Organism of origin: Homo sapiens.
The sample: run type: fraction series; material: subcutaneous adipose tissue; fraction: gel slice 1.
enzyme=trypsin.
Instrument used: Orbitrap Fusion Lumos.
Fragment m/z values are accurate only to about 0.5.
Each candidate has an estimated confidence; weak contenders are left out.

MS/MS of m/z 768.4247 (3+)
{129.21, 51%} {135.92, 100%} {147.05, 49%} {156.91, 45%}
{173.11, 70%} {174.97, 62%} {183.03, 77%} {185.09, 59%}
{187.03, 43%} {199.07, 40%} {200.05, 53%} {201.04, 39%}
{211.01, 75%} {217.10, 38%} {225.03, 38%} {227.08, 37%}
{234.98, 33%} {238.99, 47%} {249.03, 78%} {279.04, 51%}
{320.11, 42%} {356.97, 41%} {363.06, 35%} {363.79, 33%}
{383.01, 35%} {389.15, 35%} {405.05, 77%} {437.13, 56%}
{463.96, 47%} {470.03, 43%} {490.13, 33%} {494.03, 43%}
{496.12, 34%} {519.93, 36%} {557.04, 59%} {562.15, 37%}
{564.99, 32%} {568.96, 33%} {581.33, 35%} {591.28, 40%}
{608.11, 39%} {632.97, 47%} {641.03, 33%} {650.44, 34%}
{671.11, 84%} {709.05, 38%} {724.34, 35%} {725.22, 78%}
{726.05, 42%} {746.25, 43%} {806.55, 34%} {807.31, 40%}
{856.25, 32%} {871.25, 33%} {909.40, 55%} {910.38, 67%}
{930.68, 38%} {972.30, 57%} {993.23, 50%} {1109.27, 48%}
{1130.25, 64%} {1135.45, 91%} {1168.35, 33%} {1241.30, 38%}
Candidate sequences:
#1 LSAEAEK(+43.01)VLALPEPSPAAPTLR (very low, 35%)
Precursor neutral mass: 2302.252 Da
Matched peaks: y1 (174.97), b2-18 (183.03), y3 (389.15), y7 (725.22), y7 isotope (726.05), b14(2+) (746.25), b8 (871.25), y9 (909.40), y11 (1135.45)